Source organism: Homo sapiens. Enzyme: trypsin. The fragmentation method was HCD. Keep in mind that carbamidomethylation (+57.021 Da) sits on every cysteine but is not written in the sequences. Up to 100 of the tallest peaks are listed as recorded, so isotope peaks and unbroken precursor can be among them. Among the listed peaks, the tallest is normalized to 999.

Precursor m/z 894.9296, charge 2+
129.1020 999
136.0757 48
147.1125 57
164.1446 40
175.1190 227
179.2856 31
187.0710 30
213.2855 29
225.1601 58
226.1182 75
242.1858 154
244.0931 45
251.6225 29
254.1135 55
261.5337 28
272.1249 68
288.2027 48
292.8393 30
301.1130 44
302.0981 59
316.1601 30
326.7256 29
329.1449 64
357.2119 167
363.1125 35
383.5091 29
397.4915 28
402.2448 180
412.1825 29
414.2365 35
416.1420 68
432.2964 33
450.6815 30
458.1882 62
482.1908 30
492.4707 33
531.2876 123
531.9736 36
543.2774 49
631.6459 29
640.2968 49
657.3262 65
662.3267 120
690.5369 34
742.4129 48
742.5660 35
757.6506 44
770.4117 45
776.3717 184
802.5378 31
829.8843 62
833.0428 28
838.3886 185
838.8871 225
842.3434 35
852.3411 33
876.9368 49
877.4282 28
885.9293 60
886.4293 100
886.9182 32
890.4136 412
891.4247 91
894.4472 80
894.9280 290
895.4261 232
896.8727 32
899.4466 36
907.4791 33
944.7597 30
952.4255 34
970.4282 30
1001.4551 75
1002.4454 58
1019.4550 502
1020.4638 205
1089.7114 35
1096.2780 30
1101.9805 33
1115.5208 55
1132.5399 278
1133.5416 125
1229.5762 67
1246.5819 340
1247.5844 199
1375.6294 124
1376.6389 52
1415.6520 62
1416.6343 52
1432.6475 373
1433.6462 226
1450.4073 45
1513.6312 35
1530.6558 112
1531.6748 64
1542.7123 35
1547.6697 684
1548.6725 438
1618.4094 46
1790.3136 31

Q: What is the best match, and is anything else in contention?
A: LKDGENLENNMENLR
Match probability: 0.99

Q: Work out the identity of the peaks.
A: 1547.6697 y13; 1019.4550 y8; 1548.6725 y13 M+1; 890.4136 y7; 1432.6475 y12; 1246.5819 y10; 894.9280 prec²⁺; 1132.5399 y9; 895.4261 prec²⁺ M+1; 175.1190 y1; 1433.6462 y12 M+1; 838.8871 y14²⁺ M+1; 1020.4638 y8 M+1; 1247.5844 y10 M+1; 838.3886 y14²⁺; 776.3717 y6; 402.2448 y3; 357.2119 b3; 242.1858 b2; 1133.5416 y9 M+1; 1375.6294 y11; 531.2876 y4; 662.3267 y5; 1530.6558 y13-NH3; 886.4293 prec-H2O²⁺ M+1; 891.4247 y7 M+1; 1001.4551 y8-H2O; 416.1420 internal DGEN; 657.3262 b6; 885.9293 prec-H2O²⁺; 302.0981 internal DGE; 225.1601 b2-NH3; 1115.5208 y9-NH3; 1376.6389 y11 M+1; 640.2968 b6-NH3; 543.2774 b5; 288.2027 y2; 244.0931 internal EN; 301.1130 internal GEN; 899.4466 b8; 414.2365 b4; 187.0710 internal GE

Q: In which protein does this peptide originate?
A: Ras GTPase-activating protein 3 (RASA3, Q14644), residues 417 to 431.

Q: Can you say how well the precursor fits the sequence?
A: Error -1.4 ppm vs. calculated m/z 894.9309.

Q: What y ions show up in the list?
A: y1, y2, y3, y4, y5, y6, y7, y8, y9, y10, y11, y12, y13 and y14.